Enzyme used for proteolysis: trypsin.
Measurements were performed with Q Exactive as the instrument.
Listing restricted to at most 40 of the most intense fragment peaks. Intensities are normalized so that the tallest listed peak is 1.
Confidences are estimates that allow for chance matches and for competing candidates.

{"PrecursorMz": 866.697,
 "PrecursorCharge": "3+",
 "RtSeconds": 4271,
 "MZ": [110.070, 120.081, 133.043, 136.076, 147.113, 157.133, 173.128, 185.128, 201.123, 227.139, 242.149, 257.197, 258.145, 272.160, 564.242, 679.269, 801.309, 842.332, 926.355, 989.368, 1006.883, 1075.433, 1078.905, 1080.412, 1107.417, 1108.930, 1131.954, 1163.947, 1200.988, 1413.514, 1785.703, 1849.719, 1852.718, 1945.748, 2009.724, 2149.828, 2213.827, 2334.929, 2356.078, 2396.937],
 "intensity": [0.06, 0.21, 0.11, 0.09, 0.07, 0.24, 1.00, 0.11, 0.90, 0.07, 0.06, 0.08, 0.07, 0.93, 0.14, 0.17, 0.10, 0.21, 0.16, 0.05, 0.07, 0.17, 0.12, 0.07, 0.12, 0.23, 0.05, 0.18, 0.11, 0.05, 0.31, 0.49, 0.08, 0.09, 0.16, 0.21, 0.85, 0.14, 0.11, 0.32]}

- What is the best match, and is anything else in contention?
  SLAIGFC[+57.0215]PSHDGGYFM[+15.9949]YDC[+57.0215]QEK
Certainty: almost certain

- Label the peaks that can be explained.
  110.070  immonium H
120.081  immonium F
133.043  immonium C(cam)
136.076  immonium Y
147.113  y1
157.133  internal LA-CO
173.128  a2
185.128  internal LA
201.123  b2
242.149  internal AIG
258.145  y2-H2O
272.160  b3
564.242  y4
679.269  y5
842.332  y6
989.368  y7
1078.905  y17(2+)
1107.417  y18(2+)
1131.954  y19-CH4SO(2+)
1163.947  y19(2+)
1785.703  y15-CH4SO
1849.719  y15
1945.748  y16-CH4SO
2009.724  y16
2149.828  y18-CH4SO
2213.827  y18

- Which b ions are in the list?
  b2 and b3.

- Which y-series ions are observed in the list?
  y1, y4, y5, y6, y7, y15, y16, y17, y18 and y19.

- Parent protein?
  MIP05510p (CG12973, Q9VP43), residues 1649 to 1670.

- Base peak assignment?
  The annotation at m/z 173.128 is a2, which stands for the first 2 residues (SL), charge 1+, minus CO.